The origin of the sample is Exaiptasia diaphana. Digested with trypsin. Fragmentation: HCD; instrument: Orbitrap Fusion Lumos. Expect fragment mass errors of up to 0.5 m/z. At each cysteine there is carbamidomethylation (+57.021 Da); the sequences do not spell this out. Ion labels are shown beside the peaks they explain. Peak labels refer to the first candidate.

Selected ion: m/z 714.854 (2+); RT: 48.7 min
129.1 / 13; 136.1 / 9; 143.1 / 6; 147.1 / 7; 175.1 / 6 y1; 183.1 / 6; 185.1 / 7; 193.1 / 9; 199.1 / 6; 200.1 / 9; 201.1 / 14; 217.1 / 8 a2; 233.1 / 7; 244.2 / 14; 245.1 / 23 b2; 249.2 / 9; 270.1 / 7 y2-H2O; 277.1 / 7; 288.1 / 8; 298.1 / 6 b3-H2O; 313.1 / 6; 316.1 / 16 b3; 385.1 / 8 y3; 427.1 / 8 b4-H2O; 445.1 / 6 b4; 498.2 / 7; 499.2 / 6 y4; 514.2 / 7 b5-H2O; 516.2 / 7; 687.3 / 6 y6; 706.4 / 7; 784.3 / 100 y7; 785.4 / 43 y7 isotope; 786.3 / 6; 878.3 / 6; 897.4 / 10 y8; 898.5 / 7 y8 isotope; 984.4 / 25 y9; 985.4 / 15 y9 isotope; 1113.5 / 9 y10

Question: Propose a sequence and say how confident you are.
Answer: DEAESLPSTNPIR [99%]

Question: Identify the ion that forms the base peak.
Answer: That peak, m/z 784.3, is y7: the last 7 residues (PSTNPIR), charge 1+.

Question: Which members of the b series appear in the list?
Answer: b2, b3 and b4.

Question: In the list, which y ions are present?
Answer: y1, y3, y4, y6, y7, y8, y9 and y10.